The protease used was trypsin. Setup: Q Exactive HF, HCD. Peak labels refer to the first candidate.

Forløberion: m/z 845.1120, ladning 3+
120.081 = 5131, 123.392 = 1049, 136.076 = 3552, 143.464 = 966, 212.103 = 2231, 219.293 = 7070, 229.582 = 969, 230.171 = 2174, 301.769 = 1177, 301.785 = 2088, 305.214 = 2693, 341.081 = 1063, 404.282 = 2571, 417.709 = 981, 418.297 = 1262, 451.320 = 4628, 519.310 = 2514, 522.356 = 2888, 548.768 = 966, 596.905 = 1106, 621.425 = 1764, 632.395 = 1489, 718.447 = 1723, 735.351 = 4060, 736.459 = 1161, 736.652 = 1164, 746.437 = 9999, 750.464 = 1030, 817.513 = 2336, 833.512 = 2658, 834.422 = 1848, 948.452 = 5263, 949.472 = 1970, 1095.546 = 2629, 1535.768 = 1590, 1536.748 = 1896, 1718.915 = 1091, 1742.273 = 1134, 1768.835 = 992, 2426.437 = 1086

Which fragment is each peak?
451.32 = y1; 522.36 = y2; 621.43 = y3; 736.46 = y4; 833.51 = y5; 735.35 = b4; 834.42 = b5; 948.45 = b6; 1095.55 = b7; 718.45 = y4-18; 120.08 = Imm-F; 136.08 = Imm-Y; 305.21 = whole tag

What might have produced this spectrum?
[TMTpro]-AEDDVNFYQTVNPDVAK[TMTpro], fairly high, 90%

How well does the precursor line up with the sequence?
Theoretical m/z = 845.1071, thus error = +5.9 ppm.

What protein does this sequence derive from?
Protein disulfide isomerase-like 1-4 (PDIL1-4, Q9FF55), residues 252 to 268; the same sequence is also encoded elsewhere (other genes: 1).